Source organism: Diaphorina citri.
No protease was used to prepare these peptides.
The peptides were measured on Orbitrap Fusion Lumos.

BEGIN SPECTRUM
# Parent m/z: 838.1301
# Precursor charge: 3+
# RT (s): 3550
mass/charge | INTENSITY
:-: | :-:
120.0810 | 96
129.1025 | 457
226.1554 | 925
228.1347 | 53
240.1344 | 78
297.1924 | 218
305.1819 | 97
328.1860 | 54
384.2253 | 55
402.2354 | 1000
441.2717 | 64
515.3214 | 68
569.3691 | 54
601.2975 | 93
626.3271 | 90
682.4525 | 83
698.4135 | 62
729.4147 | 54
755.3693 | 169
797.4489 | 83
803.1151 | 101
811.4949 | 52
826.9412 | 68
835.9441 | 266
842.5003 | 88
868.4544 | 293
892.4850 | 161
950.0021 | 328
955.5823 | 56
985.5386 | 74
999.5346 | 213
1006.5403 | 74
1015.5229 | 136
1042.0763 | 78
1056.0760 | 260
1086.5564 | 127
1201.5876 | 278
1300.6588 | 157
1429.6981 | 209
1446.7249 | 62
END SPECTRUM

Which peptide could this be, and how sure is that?
1) AVRSPDEIFADVEKILDVIPKAS (99%)

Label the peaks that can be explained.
{"Imm-F": 120.0810, "int. PK": 226.1554, "int. PKA": 297.1924, "y3+": 305.1819, "int. LDV": 328.1860, "y4-H2O+": 384.2253, "y4+": 402.2354, "int. ILDV": 441.2717, "y5+": 515.3214, "b11++": 601.2975, "b6+": 626.3271, "y7+": 729.4147, "b7+": 755.3693, "b15-H2O++": 826.9412, "b15++": 835.9441, "y8+": 842.5003, "b8+": 868.4544, "b16++": 892.4850, "b17++": 950.0021, "y9+": 955.5823, "b18++": 999.5346, "b9+": 1015.5229, "b19++": 1056.0760, "b10+": 1086.5564, "b11+": 1201.5876, "b12+": 1300.6588, "b13+": 1429.6981}